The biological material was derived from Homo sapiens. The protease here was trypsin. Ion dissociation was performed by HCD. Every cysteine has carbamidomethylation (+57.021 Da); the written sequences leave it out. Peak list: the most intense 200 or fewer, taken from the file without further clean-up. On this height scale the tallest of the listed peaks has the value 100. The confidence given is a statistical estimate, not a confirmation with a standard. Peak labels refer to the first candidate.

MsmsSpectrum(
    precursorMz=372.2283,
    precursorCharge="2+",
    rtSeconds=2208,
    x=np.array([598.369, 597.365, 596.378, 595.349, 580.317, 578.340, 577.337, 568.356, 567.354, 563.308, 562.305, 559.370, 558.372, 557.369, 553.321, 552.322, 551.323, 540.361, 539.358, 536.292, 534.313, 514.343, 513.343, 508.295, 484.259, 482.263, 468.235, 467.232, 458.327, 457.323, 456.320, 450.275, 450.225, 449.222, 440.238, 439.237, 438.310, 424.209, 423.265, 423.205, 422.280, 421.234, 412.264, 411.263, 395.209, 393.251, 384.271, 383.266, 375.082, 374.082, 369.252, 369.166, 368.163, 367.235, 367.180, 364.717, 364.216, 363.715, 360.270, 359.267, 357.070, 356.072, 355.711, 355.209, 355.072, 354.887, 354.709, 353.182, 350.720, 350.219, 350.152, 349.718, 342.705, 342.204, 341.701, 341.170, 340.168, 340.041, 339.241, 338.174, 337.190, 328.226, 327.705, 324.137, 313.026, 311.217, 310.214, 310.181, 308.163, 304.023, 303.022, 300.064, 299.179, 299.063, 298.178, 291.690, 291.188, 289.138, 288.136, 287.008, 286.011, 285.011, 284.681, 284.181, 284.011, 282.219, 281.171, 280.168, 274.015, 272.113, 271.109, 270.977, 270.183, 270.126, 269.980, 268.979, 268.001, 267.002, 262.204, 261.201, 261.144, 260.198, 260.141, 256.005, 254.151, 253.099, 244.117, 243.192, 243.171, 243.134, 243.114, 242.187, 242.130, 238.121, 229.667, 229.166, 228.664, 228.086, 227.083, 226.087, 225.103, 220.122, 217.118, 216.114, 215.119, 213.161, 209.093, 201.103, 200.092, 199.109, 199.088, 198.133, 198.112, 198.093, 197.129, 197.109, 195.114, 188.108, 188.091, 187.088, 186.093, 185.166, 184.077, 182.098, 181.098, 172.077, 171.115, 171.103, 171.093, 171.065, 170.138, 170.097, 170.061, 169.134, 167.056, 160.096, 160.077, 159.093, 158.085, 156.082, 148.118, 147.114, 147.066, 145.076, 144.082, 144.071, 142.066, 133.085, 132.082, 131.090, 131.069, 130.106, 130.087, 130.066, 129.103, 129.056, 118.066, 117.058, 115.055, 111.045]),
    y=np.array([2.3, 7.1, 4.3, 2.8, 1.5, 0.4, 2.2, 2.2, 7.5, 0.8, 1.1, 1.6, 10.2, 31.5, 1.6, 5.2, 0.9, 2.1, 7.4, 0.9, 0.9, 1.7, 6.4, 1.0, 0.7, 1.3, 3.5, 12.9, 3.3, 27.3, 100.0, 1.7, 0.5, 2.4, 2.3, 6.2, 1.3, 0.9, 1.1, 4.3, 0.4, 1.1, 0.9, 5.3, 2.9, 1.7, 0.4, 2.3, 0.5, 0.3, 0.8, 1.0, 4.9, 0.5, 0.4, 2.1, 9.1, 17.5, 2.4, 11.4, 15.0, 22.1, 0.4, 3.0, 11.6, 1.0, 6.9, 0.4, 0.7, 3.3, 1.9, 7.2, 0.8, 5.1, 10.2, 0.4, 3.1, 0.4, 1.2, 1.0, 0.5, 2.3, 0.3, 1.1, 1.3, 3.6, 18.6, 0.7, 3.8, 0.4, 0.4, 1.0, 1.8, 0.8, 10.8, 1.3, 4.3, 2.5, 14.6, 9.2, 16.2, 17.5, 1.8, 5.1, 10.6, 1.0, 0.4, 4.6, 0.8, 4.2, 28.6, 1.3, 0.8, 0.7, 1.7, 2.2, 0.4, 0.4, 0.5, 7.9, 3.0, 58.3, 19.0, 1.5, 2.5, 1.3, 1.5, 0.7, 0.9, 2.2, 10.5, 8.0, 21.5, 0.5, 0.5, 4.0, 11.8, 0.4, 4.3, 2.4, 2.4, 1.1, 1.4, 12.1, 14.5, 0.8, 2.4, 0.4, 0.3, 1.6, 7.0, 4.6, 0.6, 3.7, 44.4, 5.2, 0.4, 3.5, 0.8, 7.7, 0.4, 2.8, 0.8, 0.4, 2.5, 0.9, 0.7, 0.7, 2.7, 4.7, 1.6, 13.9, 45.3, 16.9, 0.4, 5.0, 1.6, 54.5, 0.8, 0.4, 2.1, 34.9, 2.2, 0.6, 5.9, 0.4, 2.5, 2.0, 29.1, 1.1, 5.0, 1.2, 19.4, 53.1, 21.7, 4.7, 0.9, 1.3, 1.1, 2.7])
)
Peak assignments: 147.114 y1 | 260.198 y2 | 359.267 y3 | 456.320 y4 | 228.664 y4++ | 557.369 y5 | 288.136 b2 | 484.259 b4 | 129.103 y1-H2O | 130.087 y1-NH3 | 242.187 y2-H2O | 243.171 y2-NH3 | 438.310 y4-H2O | 539.358 y5-H2O | 270.183 y5-H2O++ | 270.126 b2-H2O | 367.180 b3-H2O | 260.141 a2 | 363.715 parent-NH3++ | 280.168 internal-TPV-H2O | 298.178 internal-TPV | 310.214 internal-PVI | 411.263 internal-TPVI | 159.093 immonium W | 130.106 y1-H2O isotope | 131.090 y1-NH3 isotope | 148.118 y1 isotope | 160.096 immonium W isotope | 229.166 y4++ isotope | 229.667 y4++ 2nd isotope | 261.144 a2 isotope | 261.201 y2 isotope | 262.204 y2 2nd isotope | 281.171 internal-TPV-H2O isotope | 289.138 b2 isotope | 299.179 internal-TPV isotope | 311.217 internal-PVI isotope | 360.270 y3 isotope | 364.216 parent-NH3++ isotope | 364.717 parent-NH3++ 2nd isotope | 412.264 internal-TPVI isotope | 457.323 y4 isotope | 458.327 y4 2nd isotope | 540.361 y5-H2O isotope | 558.372 y5 isotope | 559.370 y5 2nd isotope
Matches:
  WTPVIK	very strong, 99%
Modifications: none
Calculated mass: 742.4378 Da
Precursor mass error: +5.8 ppm
Backbone bonds with an ion: 5 of 5
Protein match: Syntaxin-binding protein 2 (STXBP2, Q15833)
Location: 475-480
Neutral mass: 742.442 Da